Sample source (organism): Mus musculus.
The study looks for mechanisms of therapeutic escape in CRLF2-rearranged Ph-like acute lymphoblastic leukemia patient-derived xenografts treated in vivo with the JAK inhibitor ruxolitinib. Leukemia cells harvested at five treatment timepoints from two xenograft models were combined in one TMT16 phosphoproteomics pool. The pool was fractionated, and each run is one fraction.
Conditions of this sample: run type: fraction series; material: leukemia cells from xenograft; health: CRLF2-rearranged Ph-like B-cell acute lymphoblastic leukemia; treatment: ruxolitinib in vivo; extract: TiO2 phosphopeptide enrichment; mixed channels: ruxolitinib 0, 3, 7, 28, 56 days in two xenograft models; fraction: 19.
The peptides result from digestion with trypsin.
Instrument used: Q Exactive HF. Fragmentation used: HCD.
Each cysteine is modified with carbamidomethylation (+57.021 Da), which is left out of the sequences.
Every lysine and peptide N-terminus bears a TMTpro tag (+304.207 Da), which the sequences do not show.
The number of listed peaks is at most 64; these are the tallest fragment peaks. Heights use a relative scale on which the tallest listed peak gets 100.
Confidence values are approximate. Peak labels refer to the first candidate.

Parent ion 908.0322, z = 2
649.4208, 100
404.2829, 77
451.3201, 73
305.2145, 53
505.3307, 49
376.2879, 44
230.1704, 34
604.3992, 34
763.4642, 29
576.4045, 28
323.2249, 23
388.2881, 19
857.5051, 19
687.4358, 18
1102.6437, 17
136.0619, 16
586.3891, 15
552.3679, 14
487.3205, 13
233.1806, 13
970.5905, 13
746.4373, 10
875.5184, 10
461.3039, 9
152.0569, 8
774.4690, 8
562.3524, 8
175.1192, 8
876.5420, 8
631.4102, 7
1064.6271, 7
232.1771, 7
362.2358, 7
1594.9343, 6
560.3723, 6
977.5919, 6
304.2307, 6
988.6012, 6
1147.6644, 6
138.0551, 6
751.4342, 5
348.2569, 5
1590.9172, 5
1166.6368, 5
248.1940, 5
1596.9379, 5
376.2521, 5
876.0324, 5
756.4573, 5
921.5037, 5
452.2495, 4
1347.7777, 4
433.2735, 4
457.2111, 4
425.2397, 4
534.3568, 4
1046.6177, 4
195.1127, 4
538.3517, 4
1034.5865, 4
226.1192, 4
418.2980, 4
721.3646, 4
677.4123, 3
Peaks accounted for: 451.3201 y1, 552.3679 y2, 649.4208 y3, 763.4642 y4, 876.5420 y5, 977.5919 y6, 1064.6271 y7, 404.2829 b1, 505.3307 b2, 604.3992 b3, 751.4342 b4, 1166.6368 b8, 534.3568 y2-18, 631.4102 y3-18, 746.4373 y4-17, 1046.6177 y7-18, 1147.6644 y8-64, 1347.7777 y10-64, 487.3205 b2-18, 586.3891 b3-18, 687.4358 b4-64, 774.4690 b5-64, 875.5184 b6-64, 921.5037 b6-18, 988.6012 b7-64, 1034.5865 b7-18, 1102.6437 b8-64, 376.2879 a1, 576.4045 a3, 876.0324 precursor-64^2, 305.2145 tag ion
Best candidate: VTVM[Oxidation]STINPTK
ID confidence: high
Lower-ranked matches: n/a
Modified residues: oxidation on M4; Chemical formula: C67[13C]14H141N15[15N]4O24S; Calculated monoisotopic mass: 1814.0469 Da; Precursor mass error: +1.6 ppm; Intensity explained: 71%; Bonds covered: 10 of 10; Residues whose order the peaks leave open: none